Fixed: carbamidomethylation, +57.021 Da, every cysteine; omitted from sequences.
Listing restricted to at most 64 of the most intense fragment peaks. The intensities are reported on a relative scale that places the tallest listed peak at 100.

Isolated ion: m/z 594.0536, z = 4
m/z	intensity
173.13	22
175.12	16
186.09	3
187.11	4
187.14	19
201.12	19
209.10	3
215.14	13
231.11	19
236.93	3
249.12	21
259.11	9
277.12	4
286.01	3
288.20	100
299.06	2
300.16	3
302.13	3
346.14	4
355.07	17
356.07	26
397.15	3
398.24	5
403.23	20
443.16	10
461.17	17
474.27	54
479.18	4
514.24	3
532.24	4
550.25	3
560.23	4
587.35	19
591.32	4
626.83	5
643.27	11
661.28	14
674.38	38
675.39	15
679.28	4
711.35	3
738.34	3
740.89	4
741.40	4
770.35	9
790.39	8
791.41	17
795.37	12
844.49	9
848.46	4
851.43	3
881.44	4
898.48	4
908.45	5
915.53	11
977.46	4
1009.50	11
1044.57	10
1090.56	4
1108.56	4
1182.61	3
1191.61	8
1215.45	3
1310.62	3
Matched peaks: y2 288.20; y4 474.27; y6 674.38; int VT-CO 173.13; a2 249.12; y3 403.23; y5 587.35; int VT 201.12; int TL-CO 187.14; y15 2+ 791.41; b4-H2O 461.17; y1 175.12; b6-H2O 661.28; int TL 215.14; y9 915.53; y10 1044.57; b2-H2O 259.11; y8 844.49; y12 2+ 626.83; y14 2+ 740.89; b2 277.12; b6 679.28; y17 2+ 898.48; b5-H2O 560.23; y11 2+ 591.32; b3-H2O 346.14; b4 479.18; int SDV 302.13; int AH 209.10; int DIA 300.16
Possible sequences:
1. EFSDVTLTDIAHEAGISLADLR 0.99
Modified residues: none
Monoisotopic mass: 2372.1860 Da
Error: -0.3 ppm
Cleavages seen: 17 of 21
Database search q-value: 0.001
Measured neutral mass: 2372.185 Da
Residues the ladder does not order: E1-F2, S3-D4, D9-I10, G15-I16

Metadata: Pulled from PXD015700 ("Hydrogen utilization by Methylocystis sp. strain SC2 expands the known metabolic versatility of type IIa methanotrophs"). Source species: Methylocystis hydrogenophila. The peptides come from proteins digested with trypsin. Instrument for these spectra: Q Exactive.